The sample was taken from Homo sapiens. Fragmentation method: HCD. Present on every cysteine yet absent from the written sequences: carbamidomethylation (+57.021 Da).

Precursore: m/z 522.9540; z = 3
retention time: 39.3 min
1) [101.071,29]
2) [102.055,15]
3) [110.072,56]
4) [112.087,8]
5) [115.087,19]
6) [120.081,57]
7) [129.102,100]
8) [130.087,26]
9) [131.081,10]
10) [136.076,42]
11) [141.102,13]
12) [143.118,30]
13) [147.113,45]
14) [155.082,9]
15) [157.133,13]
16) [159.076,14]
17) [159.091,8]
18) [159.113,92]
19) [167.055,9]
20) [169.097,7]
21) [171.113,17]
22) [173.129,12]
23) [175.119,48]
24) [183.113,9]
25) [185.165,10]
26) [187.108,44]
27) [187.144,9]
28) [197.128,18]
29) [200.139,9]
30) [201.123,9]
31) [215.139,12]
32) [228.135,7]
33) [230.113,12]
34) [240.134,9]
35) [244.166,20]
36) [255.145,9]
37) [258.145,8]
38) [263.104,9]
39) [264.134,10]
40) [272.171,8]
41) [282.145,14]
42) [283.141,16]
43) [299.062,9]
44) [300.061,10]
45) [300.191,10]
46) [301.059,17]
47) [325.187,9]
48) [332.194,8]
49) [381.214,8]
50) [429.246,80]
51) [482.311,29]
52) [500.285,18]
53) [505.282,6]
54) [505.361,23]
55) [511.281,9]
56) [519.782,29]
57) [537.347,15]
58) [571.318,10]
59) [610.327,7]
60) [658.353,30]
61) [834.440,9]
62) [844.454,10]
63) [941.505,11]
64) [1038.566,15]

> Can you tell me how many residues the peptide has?
It contains 16 residues.

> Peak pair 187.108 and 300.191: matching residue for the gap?
The step is 113.083; leucine or isoleucine (L/I) has residue mass 113.084 and matches it.

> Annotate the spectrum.
147.113: y1+ +K, 332.194: y3+ +GQ, 429.246: y4+ +P, 500.285: y5+ +A, 571.318: y6+ +A, 658.353: y7+ +S, 844.454: y9+ +SV, 941.505: y10+ +P, 1038.566: y11+ +P, 519.782: y11++, 187.108: b2+ +SV, 300.191: b3+ +L, 129.102: y1-H2O+, 130.087: y1-NH3+, 258.145: y2-NH3+, 169.097: b2-H2O+, 511.281: b5-H2O+, 159.113: a2+, 230.113: int(SAA), 240.134: int(AAP), 264.134: int(PPS-H2O), 282.145: int(PPS), 283.141: int(PGQ), 381.214: int(PPSV), 101.071: Imm-Q

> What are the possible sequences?
SVLTQPPSVSAAPGQK
Est. probability: 0.99

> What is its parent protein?
Immunoglobulin lambda variable 1-51 (IGLV1-51, P01701), residues 21 to 36.